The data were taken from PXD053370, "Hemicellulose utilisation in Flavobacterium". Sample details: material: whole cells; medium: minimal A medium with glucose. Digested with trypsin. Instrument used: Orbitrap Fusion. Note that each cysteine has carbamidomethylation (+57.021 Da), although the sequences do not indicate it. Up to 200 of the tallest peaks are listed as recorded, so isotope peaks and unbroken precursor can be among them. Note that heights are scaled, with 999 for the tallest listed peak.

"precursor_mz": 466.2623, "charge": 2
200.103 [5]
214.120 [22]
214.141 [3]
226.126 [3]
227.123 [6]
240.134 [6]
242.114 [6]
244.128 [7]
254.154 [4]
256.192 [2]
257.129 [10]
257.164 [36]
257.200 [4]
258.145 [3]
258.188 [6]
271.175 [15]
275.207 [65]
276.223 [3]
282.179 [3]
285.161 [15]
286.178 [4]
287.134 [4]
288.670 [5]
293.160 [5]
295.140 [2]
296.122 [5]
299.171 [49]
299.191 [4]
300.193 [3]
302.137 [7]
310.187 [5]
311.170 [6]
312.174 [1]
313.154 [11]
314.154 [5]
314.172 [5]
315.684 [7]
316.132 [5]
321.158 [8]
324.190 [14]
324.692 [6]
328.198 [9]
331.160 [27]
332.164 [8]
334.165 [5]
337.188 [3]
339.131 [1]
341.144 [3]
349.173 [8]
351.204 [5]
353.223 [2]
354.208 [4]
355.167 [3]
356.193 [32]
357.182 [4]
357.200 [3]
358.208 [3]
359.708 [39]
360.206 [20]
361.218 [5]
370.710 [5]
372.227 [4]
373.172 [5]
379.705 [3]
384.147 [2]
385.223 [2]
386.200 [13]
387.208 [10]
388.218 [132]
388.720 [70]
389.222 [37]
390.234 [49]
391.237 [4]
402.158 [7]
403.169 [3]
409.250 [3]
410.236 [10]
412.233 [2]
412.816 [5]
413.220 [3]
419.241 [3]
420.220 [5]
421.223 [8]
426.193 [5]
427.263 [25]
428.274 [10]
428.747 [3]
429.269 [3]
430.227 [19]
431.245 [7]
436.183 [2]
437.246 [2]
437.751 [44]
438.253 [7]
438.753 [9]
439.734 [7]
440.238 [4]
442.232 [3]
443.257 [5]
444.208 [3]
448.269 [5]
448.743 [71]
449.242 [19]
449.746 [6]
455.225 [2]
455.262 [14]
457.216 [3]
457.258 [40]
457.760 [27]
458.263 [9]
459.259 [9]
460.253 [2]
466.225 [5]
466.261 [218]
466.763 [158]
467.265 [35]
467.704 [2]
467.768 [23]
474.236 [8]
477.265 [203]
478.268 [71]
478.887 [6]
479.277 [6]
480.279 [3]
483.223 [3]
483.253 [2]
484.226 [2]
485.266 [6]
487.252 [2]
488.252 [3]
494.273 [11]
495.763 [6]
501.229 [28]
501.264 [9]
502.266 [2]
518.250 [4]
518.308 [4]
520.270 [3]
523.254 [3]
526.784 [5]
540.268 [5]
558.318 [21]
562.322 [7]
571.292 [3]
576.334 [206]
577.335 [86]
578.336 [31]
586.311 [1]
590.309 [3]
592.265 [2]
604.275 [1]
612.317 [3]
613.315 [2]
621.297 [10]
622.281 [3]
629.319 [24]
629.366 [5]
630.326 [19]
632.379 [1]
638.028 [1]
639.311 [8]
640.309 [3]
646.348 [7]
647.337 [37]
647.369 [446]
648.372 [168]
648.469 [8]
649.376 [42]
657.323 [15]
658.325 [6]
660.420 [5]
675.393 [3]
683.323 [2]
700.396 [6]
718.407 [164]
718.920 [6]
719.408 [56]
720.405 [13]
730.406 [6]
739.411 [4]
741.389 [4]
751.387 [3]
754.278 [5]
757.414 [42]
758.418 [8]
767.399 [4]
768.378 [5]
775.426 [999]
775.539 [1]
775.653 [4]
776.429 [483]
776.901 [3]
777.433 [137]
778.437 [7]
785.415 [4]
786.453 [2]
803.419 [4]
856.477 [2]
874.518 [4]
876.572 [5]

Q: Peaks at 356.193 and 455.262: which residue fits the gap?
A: Gap of 99.069 observed, consistent with residue mass 99.068 for valine (V).

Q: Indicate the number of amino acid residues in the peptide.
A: 10 amino acid residues.

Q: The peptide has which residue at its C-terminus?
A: Lysine, written K.

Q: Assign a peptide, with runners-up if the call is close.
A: GVGAAVSDKK (very strong, 99%)

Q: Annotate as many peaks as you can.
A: y8 (775.426) | y8 M+1 (776.429) | y6 (647.369) | parent^2 (466.261) | y5 (576.334) | y4 (477.265) | y6 M+1 (648.372) | y7 (718.407) | parent^2 M+1 (466.763) | y8 M+2 (777.433) | y8^2 (388.218) | y5 M+1 (577.335) | y4 M+1 (478.268) | y8^2 M+1 (388.720) | y2 (275.207) | y7 M+1 (719.408) | int(VGAA) (299.171) | y3 (390.234) | y9^2 (437.751) | y6 M+2 (649.376) | y8-H2O (757.414) | parent-H2O^2 (457.258) | y7^2 (359.708) | y8^2 M+2 (389.222) | parent^2 M+2 (467.265) | b5 (356.193) | y5 M+2 (578.336) | int(SDK) (331.160) | parent-H2O^2 M+1 (457.760) | a6 (427.263) | parent^2 M+3 (467.768) | b3 (214.120) | y5-H2O (558.318) | int(VSDK) (430.227) | b8 (657.323) | b6 (455.262) | y6^2 (324.190) | y7 M+2 (720.405) | a5 (328.198) | parent-H2O^2 M+2 (458.263) | y4-H2O (459.259) | int(SDK) M+1 (332.164) | b8-H2O (639.311) | y8-H2O M+1 (758.418) | y9^2 M+1 (438.253) | int(DK) (244.128) | y8 M+3 (778.437) | b8 M+1 (658.325) | y7-H2O (700.396) | int(AVS-H2O) (240.134) | y6^2 M+1 (324.692) | int(AVSD) (373.172) | int(GAA) (200.103) | y6-H2O (629.366) | y5^2 (288.670) | b9-NH3 (768.378) | b9-H2O (767.399) | y3 M+1 (391.237) | y3-H2O (372.227) | b9 (785.415) | y9-H2O^2 (428.747) | y8-NH3^2 (379.705) | int(AVS) (258.145) | b6-H2O (437.246) | y9-H2O (856.477)